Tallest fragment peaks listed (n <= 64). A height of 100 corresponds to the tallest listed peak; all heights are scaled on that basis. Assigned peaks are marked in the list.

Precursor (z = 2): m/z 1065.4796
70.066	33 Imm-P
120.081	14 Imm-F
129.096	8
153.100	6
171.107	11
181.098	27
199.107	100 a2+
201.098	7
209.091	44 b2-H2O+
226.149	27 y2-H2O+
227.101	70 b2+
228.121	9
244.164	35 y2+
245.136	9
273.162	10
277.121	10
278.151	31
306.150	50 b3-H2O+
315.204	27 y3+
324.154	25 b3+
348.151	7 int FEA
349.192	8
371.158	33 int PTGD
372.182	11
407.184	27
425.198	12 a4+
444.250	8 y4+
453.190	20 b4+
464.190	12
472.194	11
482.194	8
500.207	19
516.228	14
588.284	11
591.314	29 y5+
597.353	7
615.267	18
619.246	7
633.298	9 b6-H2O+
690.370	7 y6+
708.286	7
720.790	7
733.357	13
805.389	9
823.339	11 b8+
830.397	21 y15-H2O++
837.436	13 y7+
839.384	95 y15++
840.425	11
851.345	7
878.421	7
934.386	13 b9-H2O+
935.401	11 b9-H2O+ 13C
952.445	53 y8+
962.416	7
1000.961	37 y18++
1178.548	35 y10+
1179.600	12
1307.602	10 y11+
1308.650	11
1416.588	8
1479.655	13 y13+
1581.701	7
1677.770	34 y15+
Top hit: EPPEPTGDEPEDFVFEAPK 99%
Formula: C96H136N20O35
Error: -1.4 ppm
Bond coverage: 14 of 18
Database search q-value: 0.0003
Observed mass: 2128.945 Da

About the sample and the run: Sample origin: Apis mellifera. Recorded for this sample: material: sperm; time: adult male, 2-3 weeks after emergence; method: MudPIT, strong cation exchange then C18, Agilent QTOF. The protein sample was treated with trypsin for digestion.